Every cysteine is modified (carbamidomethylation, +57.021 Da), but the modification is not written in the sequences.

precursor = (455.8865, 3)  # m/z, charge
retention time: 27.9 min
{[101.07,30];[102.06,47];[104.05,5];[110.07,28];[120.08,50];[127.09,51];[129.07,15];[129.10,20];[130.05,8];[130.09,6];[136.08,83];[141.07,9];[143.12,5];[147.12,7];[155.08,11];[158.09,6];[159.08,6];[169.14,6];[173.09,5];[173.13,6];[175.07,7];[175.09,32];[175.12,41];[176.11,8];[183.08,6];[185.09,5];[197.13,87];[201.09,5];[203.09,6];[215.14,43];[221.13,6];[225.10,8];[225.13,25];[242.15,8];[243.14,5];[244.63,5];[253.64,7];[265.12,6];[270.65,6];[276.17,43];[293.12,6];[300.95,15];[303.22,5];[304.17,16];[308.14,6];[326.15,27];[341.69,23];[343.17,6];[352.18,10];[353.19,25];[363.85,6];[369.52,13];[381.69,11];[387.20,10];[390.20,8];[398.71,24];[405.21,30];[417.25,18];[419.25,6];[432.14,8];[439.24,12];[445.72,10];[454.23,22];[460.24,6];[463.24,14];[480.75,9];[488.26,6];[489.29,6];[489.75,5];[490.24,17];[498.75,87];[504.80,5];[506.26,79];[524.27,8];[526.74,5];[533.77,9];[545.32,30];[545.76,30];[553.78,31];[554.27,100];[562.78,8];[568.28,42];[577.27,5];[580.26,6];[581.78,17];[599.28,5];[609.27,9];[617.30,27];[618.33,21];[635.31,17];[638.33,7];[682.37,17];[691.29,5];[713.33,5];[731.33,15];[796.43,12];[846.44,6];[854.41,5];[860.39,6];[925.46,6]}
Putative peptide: TSHIEYETETR
Estimated probability: 0.99
Theoretical neutral mass: 1364.6208 Da; Bonds covered: 8 of 10; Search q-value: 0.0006
Fragment assignments:
102.06,imm(E)
110.07,imm(H)
136.08,imm(Y)
158.09,y1-NH3
175.12,y1
244.63,y4-H2O++
253.64,y4++
276.17,y2
308.14,b3-H2O
326.15,b3
405.21,y3
439.24,b4
488.26,y4-H2O
506.26,y4
568.28,b5
617.30,y5-H2O
635.31,y5
713.33,b6-H2O
860.39,b7

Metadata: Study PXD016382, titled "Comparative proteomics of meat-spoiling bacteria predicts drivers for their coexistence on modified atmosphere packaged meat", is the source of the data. The sample: material: bacterial cells; medium: meat simulation medium; time: exponential growth phase. enzyme=trypsin. Instrument and fragmentation method: Q Exactive HF-X, HCD.